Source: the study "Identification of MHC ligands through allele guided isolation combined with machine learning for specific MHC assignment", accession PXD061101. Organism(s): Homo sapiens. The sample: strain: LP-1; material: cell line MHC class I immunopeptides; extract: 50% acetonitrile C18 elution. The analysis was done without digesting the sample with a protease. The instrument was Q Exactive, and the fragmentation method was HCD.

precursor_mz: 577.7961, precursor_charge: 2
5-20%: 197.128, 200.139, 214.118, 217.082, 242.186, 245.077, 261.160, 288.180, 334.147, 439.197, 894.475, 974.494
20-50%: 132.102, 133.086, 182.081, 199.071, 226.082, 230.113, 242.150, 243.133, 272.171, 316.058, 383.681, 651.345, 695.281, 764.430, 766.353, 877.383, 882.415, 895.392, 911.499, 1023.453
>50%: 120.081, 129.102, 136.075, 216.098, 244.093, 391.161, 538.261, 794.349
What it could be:
  NEFLLKNNY (prob. 99%)
Modified residues: none
Elemental formula: C53H79N13O16
Calculated mass: 1153.5768 Da
Precursor mass error: +0.8 ppm
Share of listed intensity explained: 50%
Cleavages seen: 5 of 8
Protein: RAB11-binding protein RELCH (RELCH, Q9P260)
Protein positions: 264-272
Taxon: Homo sapiens
Measured neutral mass: 1153.578 Da
Residues whose order the peaks leave open: N1-E2, K6-N8
Annotated peaks: {"y1 +Y": 182.081, "y4 +KNN": 538.261, "y5 +L": 651.345, "y6 +L": 764.430, "y7 +F": 911.499, "b2 +NE": 244.093, "b3 +F": 391.161, "y7-NH3": 894.475, "b2-H2O": 226.082, "a2": 216.098, "int LK": 242.186, "int FL": 261.160, "immonium F": 120.081, "immonium Y": 136.075}
Likely co-fragmented peptide: DEM[+15.9949]RFVTQI/2 at m/z 577.78, with y1 132.102, b2 245.077, b5 695.281, b6 794.349, b7 895.392, b8 1023.453